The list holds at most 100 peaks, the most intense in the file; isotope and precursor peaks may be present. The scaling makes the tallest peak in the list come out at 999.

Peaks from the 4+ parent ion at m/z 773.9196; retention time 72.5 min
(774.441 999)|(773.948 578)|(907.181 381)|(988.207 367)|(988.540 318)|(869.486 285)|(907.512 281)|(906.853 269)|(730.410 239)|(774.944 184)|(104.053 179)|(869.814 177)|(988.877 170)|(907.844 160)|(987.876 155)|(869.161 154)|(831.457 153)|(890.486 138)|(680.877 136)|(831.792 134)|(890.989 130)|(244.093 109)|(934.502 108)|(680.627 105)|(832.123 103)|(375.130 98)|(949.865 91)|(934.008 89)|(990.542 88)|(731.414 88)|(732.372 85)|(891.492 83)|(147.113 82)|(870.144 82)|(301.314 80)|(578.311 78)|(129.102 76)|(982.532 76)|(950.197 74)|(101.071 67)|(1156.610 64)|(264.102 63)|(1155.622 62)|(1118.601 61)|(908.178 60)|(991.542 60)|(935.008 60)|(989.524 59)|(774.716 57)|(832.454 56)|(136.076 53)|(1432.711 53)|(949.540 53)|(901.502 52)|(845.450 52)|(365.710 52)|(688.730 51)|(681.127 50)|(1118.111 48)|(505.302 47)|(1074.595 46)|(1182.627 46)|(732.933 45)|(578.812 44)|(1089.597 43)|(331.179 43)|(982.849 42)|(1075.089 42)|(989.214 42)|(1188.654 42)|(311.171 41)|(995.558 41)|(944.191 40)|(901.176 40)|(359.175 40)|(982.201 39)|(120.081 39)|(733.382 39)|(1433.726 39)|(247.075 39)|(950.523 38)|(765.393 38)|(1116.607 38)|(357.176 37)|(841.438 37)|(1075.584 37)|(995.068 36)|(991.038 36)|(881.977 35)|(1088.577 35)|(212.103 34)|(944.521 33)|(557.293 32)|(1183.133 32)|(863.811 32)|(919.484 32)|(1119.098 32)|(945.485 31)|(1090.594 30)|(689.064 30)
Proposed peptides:
  MN(+0.98)QLLSRTPALSPQRPLTTQQPQSGTLK, 98%
Monoisotopic mass: 3091.6448 Da; Cleavages seen: 13 of 27; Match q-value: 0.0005; Measured neutral mass: 3091.649 Da; Order taken from the database: S6-T8, P9-A10, P13-Q20, P22-Q23, S24-L27
Assignments:
- y1, 147.11
- y5, 505.30
- y7, 730.41
- y7^2, 365.71
- y16^2, 890.49
- y17^2, 934.01
- y18^2, 990.54
- y20^2, 1074.60
- y23^3, 831.46
- y24^3, 869.16
- y25^3, 906.85
- y26^3, 949.54
- y27^3, 987.88
- b2, 247.08
- b3, 375.13
- b8, 945.49
- b10^2, 557.29
- b20^2, 1118.11
- b27^3, 982.85
- y1-18, 129.10
- y8-17, 841.44
- y16-17^2, 881.98
- y21-17^2, 1116.61
- internal-N(+0.98)Q, 244.09
- internal-N(+0.98)QL, 357.18
- Q immonium, 101.07
- M immonium, 104.05
- y7 isotope, 731.41
- y23^3 isotope, 831.79
- y23^3 2nd isotope, 832.12
- y23^3 3rd isotope, 832.45
- y16^2 isotope, 890.99
- y16^2 2nd isotope, 891.49
- y25^3 isotope, 907.18
- y25^3 2nd isotope, 907.51
- y25^3 3rd isotope, 907.84
- y17^2 isotope, 934.50
- y17^2 2nd isotope, 935.01
- y27^3 isotope, 988.21
- y27^3 2nd isotope, 988.54
- y27^3 3rd isotope, 988.88
- y18^2 isotope, 991.04
- y18^2 2nd isotope, 991.54
- y20^2 isotope, 1075.09
- y20^2 2nd isotope, 1075.58

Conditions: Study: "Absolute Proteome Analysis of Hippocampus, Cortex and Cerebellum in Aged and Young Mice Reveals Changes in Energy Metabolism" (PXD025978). Organism(s): Mus musculus. Label-free total protein approach proteomics comparing young (1 month) and aged (22 month) mouse brains. Hippocampus, frontal cortex and cerebellum from five animals per age group were analysed to assess age-related changes in energy metabolism and neurotransmission proteins. Recorded for this sample: strain: C57BL/10J; extract: SDS lysate, MED FASP LysC and trypsin digest. For digestion, trypsin was used. Peptides were fragmented with HCD and the spectra were recorded on Q Exactive HF.